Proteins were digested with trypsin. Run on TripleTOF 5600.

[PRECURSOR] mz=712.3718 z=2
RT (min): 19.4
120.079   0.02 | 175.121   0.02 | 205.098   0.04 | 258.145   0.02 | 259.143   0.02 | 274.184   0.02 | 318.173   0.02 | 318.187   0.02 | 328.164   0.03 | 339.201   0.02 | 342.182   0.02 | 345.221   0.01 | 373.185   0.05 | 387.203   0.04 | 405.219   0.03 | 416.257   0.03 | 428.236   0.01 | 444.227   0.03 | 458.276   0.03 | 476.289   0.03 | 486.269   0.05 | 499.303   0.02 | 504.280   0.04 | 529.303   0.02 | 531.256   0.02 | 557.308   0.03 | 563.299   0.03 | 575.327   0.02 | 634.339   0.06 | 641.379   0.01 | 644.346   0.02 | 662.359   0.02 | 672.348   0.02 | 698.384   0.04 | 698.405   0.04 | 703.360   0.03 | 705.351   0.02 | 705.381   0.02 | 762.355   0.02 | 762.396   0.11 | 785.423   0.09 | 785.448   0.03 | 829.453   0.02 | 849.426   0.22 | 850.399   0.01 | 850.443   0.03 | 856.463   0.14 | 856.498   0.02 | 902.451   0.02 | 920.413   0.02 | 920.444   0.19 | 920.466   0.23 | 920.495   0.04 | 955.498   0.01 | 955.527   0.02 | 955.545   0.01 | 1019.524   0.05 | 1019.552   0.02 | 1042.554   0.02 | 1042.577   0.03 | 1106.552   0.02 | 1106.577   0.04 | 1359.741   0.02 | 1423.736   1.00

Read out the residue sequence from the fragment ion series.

The neutral mass is 1422.729 Da for the 2+ precursor at m/z 712.3718.

y series, read from the C-terminus, beginning at water plus a proton (19.018):
y1 175.121: +156.103 = R
y2 274.184: +99.063 = V
y3 345.221: +71.037 = A
y4 416.257: +71.036 = A
y5 563.299: +147.042 = M(+15.99)
y6 634.339: +71.040 = A
y7 705.381: +71.042 = A
y8 762.396: +57.015 = G
y9 849.426: +87.030 = S
y10 920.466: +71.040 = A
y11 1019.524: +99.058 = V
y12 1106.552: +87.028 = S
Beyond the last y ion, up to the whole peptide (MH+): 317.18 = a gap, not read here

b series, N-terminal residue first, counted from a proton (1.007):
b2 205.098: +204.091 = a gap that could be F + G
b3 318.187: +113.089 = L/I
b4 405.219: +87.032 = S
b5 504.280: +99.061 = V
b6 575.327: +71.047 = A
b7 662.359: +87.032 = S

Together the steps give <204.091>LSVASGAAM[Oxidation]AAVR, with each open stretch written as its mass. Each L may be isoleucine.

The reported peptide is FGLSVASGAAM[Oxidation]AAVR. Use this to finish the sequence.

FG weighs 204.090, for the gap of 204.091.
Peptide mass: 1422.729 Da (calculated).

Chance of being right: 0.99
Marked peaks: 120.079: imm. F, 175.121: y1, 205.098: b2, 258.145: int. GLS, 274.184: y2, 318.187: b3, 345.221: y3, 373.185: y8-NH3^2, 387.203: b4-H2O, 405.219: b4, 416.257: y4, 476.289: a5, 486.269: b5-H2O, 499.303: y5-CH4SO, 504.280: b5, 557.308: b6-H2O, 563.299: y5, 575.327: b6, 634.339: y6, 641.379: y7-CH4SO, 644.346: b7-H2O, 662.359: b7, 703.360: precursor-H2O^2, 705.381: y7, 762.396: y8, 849.426: y9, 856.463: y10-CH4SO, 902.451: y10-H2O, 920.466: y10, 1019.524: y11, 1106.552: y12, 1423.736: precursor